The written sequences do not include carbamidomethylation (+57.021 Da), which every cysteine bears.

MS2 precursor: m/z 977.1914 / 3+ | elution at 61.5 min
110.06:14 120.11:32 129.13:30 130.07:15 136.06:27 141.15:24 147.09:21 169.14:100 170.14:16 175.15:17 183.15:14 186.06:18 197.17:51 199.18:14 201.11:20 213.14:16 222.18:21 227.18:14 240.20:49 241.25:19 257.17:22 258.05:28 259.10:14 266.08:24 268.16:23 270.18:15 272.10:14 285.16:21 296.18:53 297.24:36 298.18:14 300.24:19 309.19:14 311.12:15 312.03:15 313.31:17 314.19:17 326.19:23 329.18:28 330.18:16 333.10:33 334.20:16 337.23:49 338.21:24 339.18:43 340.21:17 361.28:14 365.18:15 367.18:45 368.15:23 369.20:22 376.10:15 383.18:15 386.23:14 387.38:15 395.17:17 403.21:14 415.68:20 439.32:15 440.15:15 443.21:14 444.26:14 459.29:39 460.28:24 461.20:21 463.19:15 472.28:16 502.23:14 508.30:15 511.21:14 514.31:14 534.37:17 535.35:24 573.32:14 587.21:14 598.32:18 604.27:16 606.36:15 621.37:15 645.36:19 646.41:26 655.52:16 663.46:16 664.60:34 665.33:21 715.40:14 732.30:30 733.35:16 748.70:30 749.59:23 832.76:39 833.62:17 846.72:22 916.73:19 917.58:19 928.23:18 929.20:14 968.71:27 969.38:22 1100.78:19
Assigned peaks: y1 +K 147.09, y3 +TL 361.28, y4 +F 508.30, y5 +H 645.36, y11^2+ 664.60, y13^2+ +PA 748.70, y15^2+ +PA 832.76, y17^2+ +PA 916.73, b3 +FGQ 333.10, b7 732.30, y1-18 129.13, b4-18 443.21, imm. H 110.06, imm. F 120.11, b7 iso1 733.35
Top candidate: FGQQEAAPVVAPAPAPAPEVQTKHFTLK
Conf.: high
Modified residues: none | Calculated monoisotopic mass: 2928.5498 Da | Error: +0.9 ppm | Bonds covered: 10 of 27 | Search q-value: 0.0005 | Precursor neutral mass: 2928.552 Da | Stretches of unproven order: F1-Q3, Q4-A7, P8-A11, P12-A13, P14-A15, P16-A17, P18-K23, T26-L27

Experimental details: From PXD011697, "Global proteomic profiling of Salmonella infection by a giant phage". Sample species: Salmonella phage SPN3US. Conditions of this sample: material: cells; medium: M9CA medium with glucose. Digestion was done with trypsin. Data were collected on Orbitrap Fusion Lumos. Fragment tolerance: 0.5 m/z.